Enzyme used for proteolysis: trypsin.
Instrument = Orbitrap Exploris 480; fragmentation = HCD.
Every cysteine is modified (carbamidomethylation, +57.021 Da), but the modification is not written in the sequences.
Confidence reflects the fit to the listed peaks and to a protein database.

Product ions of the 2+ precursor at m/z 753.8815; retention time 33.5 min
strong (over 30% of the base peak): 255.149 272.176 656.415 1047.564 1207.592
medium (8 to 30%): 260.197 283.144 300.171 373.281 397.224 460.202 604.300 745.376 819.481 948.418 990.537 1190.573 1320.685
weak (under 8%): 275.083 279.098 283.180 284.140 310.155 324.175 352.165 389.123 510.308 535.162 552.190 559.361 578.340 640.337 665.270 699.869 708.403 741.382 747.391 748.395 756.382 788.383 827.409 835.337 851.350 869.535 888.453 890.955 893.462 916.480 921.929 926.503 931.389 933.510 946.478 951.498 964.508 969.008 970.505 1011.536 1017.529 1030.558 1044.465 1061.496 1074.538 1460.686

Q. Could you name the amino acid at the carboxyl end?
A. Lysine (K).

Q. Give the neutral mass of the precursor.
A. The expression (m/z − 1.00728) × 2 evaluates to 1505.748 Da.

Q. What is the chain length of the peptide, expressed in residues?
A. 12 amino acid residues.

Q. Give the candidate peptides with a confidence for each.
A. WLCGGNYPWLLK
Reliability: very high, 99%
Also possible: -

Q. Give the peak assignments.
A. 272.176 = a2, 1207.592 = y10, 656.415 = y5, 1047.564 = y9, 300.171 = b2, 990.537 = y8, 1320.685 = y11, 260.197 = y2, 604.300 = y10++, 819.481 = y6, 397.224 = int. PWL, 460.202 = b3, 1190.573 = y10-NH3, 745.376 = parent-NH3++, 373.281 = y3, 284.140 = int. PW, 389.123 = int. CGGN, 510.308 = int. PWLL, 559.361 = y4, 851.350 = b7, 275.083 = int. CGG

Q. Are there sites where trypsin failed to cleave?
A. None were missed.

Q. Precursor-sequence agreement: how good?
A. Theoretical m/z 753.8817; mass error -0.3 ppm.

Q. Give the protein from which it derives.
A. Nicotinamidase (BHS09_36075, A0AAE6G6P6), residues 154 to 165; number of other genes with the same peptide: 1.